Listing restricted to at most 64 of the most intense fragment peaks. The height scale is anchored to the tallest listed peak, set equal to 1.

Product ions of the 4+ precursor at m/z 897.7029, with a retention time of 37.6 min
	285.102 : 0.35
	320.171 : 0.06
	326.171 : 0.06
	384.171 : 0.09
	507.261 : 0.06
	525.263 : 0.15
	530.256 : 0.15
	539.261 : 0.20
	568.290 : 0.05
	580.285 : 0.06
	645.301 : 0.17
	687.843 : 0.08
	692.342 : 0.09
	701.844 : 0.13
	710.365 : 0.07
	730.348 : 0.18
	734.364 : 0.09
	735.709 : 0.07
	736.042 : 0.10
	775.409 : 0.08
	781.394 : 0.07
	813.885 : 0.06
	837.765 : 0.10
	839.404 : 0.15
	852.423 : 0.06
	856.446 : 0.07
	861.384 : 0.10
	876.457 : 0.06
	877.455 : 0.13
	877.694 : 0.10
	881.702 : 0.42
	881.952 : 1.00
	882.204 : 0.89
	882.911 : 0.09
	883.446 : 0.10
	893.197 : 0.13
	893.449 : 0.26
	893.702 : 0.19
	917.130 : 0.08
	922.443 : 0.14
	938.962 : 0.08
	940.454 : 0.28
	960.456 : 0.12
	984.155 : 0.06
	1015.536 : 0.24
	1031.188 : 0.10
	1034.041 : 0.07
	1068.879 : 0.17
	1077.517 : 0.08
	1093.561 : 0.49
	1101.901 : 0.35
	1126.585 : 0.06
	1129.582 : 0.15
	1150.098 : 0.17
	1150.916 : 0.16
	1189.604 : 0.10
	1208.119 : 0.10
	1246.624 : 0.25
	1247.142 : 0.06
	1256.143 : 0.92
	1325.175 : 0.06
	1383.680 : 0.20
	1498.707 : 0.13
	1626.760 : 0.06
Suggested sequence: HM(+15.99)VLAAAETHPDIPIVLHQDHGSSPAIC(+57.02)QASIR, almost certain
PTMs: oxidation on M2 and carbamidomethylation on C28
Monoisotopic mass: 3586.7773 Da
Error: +1.4 ppm
Cleavages seen: 20 of 32
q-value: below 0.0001
Measured neutral mass: 3586.782 Da
Annotated peaks:
285.102	b2
320.171	b6 2+
326.171	int PDI
384.171	b3
530.256	b10-H2O 2+
539.261	b10 2+
568.290	b5
645.301	b12 2+
692.342	y13 2+
701.844	b13 2+
710.365	b7
734.364	y6
735.709	b20 3+
736.042	b20 3+ isotope
775.409	b8-CH4SO
781.394	b21 3+
813.885	y15 2+
837.765	y23 3+
839.404	b8
856.446	b16 2+
876.457	b9-CH4SO
881.702	prec-CH4SO 4+
881.952	prec-CH4SO 4+ isotope
882.204	prec-CH4SO 4+ 2nd isotope
883.446	y24 3+
893.197	prec-H2O 4+
893.449	prec-NH3 4+
893.702	prec-NH3 4+ isotope
917.130	y25 3+
922.443	b9-H2O
938.962	y17 2+
940.454	b9
1015.536	y9
1031.188	y29 3+
1068.879	y30 3+
1077.517	b10
1093.561	y20 2+
1101.901	y31 3+
1150.098	y21 2+
1150.916	y32 3+
1189.604	y11
1246.624	y12
1247.142	y23-H2O 2+
1256.143	y23 2+
1383.680	y13
1498.707	y14
1626.760	y15

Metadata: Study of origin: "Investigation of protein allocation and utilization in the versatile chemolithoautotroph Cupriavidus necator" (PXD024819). The sample comes from Cupriavidus necator H16. Sample details: strain: H16 (DSM 428); genome: GCA_000009285.2; material: whole cells; setting: chemostat steady state; medium: minimal medium, ammonium limitation (fructose carbon source); dilution rate: 0.25 per hour. Enzymatic digestion was performed using trypsin. Spectra from Q Exactive HF, fragmentation method HCD.